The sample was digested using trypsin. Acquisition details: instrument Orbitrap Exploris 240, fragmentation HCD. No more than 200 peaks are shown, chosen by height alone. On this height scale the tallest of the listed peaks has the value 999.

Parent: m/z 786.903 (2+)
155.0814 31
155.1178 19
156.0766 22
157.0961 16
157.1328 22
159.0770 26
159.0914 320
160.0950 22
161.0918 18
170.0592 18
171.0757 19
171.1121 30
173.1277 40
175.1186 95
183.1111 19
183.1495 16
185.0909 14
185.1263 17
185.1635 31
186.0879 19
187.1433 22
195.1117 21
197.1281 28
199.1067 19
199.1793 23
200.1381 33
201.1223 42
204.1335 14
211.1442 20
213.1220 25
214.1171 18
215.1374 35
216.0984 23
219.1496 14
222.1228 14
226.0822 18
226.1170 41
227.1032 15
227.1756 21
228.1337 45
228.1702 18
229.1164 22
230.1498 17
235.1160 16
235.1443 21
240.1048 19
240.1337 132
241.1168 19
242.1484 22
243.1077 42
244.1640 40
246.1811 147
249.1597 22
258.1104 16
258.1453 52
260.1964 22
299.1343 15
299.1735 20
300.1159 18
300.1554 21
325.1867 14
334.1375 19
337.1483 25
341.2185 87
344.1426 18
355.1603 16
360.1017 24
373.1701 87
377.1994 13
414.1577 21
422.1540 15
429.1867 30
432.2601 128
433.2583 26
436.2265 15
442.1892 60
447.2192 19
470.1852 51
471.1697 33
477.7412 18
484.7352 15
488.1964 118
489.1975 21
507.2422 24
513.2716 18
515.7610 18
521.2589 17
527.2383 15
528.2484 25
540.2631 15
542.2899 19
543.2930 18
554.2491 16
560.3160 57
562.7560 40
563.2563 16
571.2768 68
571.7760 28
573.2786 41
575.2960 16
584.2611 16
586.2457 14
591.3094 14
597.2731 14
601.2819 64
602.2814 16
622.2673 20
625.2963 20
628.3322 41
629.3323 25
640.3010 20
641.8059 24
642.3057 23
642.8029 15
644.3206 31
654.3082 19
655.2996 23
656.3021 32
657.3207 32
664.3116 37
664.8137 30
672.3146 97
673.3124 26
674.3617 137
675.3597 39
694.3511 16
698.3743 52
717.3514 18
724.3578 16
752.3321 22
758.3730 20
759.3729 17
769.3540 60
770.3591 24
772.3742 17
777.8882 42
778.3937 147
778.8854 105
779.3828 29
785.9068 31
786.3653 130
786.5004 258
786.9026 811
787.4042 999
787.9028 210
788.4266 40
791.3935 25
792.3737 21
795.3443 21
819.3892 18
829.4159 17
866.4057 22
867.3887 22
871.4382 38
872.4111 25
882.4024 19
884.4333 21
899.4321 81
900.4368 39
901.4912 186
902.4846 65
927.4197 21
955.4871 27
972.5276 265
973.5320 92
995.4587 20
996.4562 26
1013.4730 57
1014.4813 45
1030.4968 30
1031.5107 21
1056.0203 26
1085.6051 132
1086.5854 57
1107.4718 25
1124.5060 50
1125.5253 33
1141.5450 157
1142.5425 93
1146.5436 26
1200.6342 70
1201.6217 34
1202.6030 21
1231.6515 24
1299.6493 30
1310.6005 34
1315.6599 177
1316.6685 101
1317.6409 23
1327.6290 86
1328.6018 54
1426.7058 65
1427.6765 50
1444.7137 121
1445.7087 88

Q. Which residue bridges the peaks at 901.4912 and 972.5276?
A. Gap of 71.0364 observed, consistent with residue mass 71.0371 for alanine (A).

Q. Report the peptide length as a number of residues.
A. A total of 13 residues.

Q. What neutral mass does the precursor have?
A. 1571.791 Da, from (m/z − 1.00728) × 2.

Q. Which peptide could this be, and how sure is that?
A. KEDDLANINQWVK - 0.99

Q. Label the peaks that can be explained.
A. 157.1328 [int. LA-CO] | 159.0914 [immonium W] | 160.0950 [immonium W isotope] | 185.1263 [int. LA] | 186.0879 [int. AN] | 200.1381 [int. NI-CO] | 201.1223 [int. DL-CO] | 228.1337 [int. NI] | 228.1702 [y_2-H2O] | 229.1164 [int. DL] | 230.1498 [a_2] | 240.1337 [b_2-H2O] | 241.1168 [b_2-NH3] | 243.1077 [int. NQ] | 246.1811 [y_2] | 258.1453 [b_2] | 300.1554 [int. DLA] | 344.1426 [int. DDL] | 355.1603 [b_3-H2O] | 360.1017 [int. EDD] | 373.1701 [b_3] | 429.1867 [int. NQW] | 432.2601 [y_3] | 470.1852 [b_4-H2O] | 471.1697 [b_4-NH3] | 488.1964 [b_4] | 489.1975 [b_4 isotope] | 507.2422 [b_9^2+] | 560.3160 [y_4] | 562.7560 [b_10-NH3^2+] | 563.2563 [b_10-NH3^2+ isotope] | 571.2768 [b_10^2+] | 571.7760 [b_10^2+ isotope] | 584.2611 [b_5-NH3] | 601.2819 [b_5] | 602.2814 [b_5 isotope] | 644.3206 [a_6] | 654.3082 [b_6-H2O] | 655.2996 [b_6-NH3] | 664.3116 [b_11^2+] | 664.8137 [b_11^2+ isotope] | 672.3146 [b_6] | 673.3124 [b_6 isotope] | 674.3617 [y_5] | 675.3597 [y_5 isotope] | 777.8882 [precursor-H2O^2+] | 778.3937 [precursor-NH3^2+] | 786.9026 [precursor^2+] | 787.4042 [precursor^2+ isotope] | 787.9028 [precursor^2+ 2nd isotope] | 882.4024 [b_8-NH3] | 899.4321 [b_8] | 900.4368 [b_8 isotope] | 901.4912 [y_7] | 955.4871 [y_8-NH3] | 972.5276 [y_8] | 973.5320 [y_8 isotope] | 995.4587 [b_9-H2O] | 996.4562 [b_9-NH3] | 1013.4730 [b_9] | 1014.4813 [b_9 isotope] | 1085.6051 [y_9] | 1124.5060 [b_10-NH3] | 1141.5450 [b_10] | 1142.5425 [b_10 isotope] | 1200.6342 [y_10] | 1310.6005 [b_11-NH3] | 1315.6599 [y_11] | 1316.6685 [y_11 isotope] | 1327.6290 [b_11] | 1426.7058 [b_12] | 1427.6765 [y_12-NH3] | 1444.7137 [y_12] | 1445.7087 [y_12 isotope]

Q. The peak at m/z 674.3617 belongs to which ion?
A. It is y_5 at m/z 674.3617: the last 5 residues (NQWVK), charge 1+.

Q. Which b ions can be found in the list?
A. b2, b3, b4, b5, b6, b8, b9, b10, b11 and b12.